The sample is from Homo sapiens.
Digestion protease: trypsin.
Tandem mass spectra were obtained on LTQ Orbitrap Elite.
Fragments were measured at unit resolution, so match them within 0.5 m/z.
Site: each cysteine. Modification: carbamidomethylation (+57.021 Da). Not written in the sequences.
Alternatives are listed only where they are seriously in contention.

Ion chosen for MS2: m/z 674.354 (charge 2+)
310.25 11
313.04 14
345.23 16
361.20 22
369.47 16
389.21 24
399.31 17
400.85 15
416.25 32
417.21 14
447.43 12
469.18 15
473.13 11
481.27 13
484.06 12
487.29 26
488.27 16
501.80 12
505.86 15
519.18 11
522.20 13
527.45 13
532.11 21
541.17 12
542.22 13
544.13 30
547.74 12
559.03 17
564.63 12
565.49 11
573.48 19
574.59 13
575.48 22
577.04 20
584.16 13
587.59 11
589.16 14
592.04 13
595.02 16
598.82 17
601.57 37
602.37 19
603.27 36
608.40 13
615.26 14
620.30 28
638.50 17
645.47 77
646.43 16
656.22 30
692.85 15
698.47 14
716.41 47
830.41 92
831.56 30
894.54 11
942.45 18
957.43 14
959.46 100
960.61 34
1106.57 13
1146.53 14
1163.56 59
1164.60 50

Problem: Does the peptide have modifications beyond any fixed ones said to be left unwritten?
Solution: No.

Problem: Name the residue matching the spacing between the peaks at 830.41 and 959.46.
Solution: Observed difference: 129.05. Matching residue: glutamate (E). Residue mass: 129.04.

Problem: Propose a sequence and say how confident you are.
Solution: ALGFENATQALGR, probability 99%

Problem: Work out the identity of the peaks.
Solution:
  959.46 y_9
  830.41 y_8
  645.47 y_6
  1163.56 y_11
  1164.60 y_11 M+1
  716.41 y_7
  960.61 y_9 M+1
  416.25 y_4
  831.56 y_8 M+1
  389.21 b_4
  361.20 a_4
  942.45 y_9-NH3
  345.23 y_3
  646.43 y_6 M+1
  1146.53 y_11-NH3
  615.26 b_6-NH3
  1106.57 y_10

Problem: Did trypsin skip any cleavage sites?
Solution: None.

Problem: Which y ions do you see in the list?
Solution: y3, y4, y6, y7, y8, y9, y10 and y11.

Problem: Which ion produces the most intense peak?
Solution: Peak m/z 959.46 -> y_9: the last 9 residues (ENATQALGR), charge 1+.

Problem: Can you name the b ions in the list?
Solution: b4.